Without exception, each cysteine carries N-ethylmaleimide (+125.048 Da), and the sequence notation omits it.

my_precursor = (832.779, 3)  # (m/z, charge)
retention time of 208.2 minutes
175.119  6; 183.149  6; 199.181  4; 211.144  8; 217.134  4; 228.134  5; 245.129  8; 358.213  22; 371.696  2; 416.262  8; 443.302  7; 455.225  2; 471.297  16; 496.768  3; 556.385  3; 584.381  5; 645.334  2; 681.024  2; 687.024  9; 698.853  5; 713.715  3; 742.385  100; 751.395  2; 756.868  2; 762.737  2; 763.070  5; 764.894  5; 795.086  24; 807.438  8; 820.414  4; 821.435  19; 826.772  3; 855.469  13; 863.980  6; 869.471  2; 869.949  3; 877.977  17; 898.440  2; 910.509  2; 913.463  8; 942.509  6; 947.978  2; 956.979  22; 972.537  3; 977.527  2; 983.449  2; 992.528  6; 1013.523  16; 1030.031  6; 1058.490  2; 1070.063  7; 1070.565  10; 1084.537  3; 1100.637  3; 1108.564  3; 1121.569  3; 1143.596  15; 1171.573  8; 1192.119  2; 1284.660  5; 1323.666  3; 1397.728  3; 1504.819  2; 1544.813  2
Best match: IPFLLSSVKDFQEHLPGGDQIR, 0.99
PTMs: none | Molecular formula: C114H178N30O33 | Calculated mass: 2495.3173 Da | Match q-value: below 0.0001 | Protein: Membrane-associated protein Hem (Hem, P55162) | Location: 932-953 | Measured neutral mass: 2495.315 Da
Fragment assignments:
175.119  6 = y1; 183.149  6 = a2; 199.181  4 = n/a; 211.144  8 = b2; 217.134  4 = internal PF-CO; 228.134  5 = n/a; 245.129  8 = internal PF; 358.213  22 = b3; 371.696  2 = y7^2; 416.262  8 = y3; 443.302  7 = a4; 455.225  2 = n/a; 471.297  16 = b4; 496.768  3 = y9^2; 556.385  3 = a5; 584.381  5 = b5; 645.334  2 = y6; 681.024  2 = n/a; 687.024  9 = n/a; 698.853  5 = y12^2; 713.715  3 = y19^3; 742.385  100 = y7; 751.395  2 = n/a; 756.868  2 = n/a; 762.737  2 = y20^3; 763.070  5 = y20^3 iso1; 764.894  5 = n/a; 795.086  24 = y21^3; 807.438  8 = n/a; 820.414  4 = y14^2; 821.435  19 = b14^2; 826.772  3 = prec-H2O^3; 855.469  13 = y8; 863.980  6 = n/a; 869.471  2 = b15-NH3^2; 869.949  3 = y15^2; 877.977  17 = b15^2; 898.440  2 = n/a; 910.509  2 = n/a; 913.463  8 = y16^2; 942.509  6 = n/a; 947.978  2 = y17-H2O^2; 956.979  22 = y17^2; 972.537  3 = n/a; 977.527  2 = n/a; 983.449  2 = n/a; 992.528  6 = y9; 1013.523  16 = y18^2; 1030.031  6 = n/a; 1058.490  2 = n/a; 1070.063  7 = y19^2; 1070.565  10 = y19^2 iso1; 1084.537  3 = n/a; 1100.637  3 = b10; 1108.564  3 = n/a; 1121.569  3 = y10; 1143.596  15 = y20^2; 1171.573  8 = n/a; 1192.119  2 = y21^2; 1284.660  5 = n/a; 1323.666  3 = n/a; 1397.728  3 = n/a; 1504.819  2 = b13; 1544.813  2 = n/a

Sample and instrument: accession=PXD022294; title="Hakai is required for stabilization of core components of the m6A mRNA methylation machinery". The material is from Drosophila melanogaster. Conditions of this sample: strain: S2R+; material: cells; genotype: control knockdown (lacZ dsRNA). The digestion used trypsin. Instrument: Q Exactive Plus (fragmentation by HCD).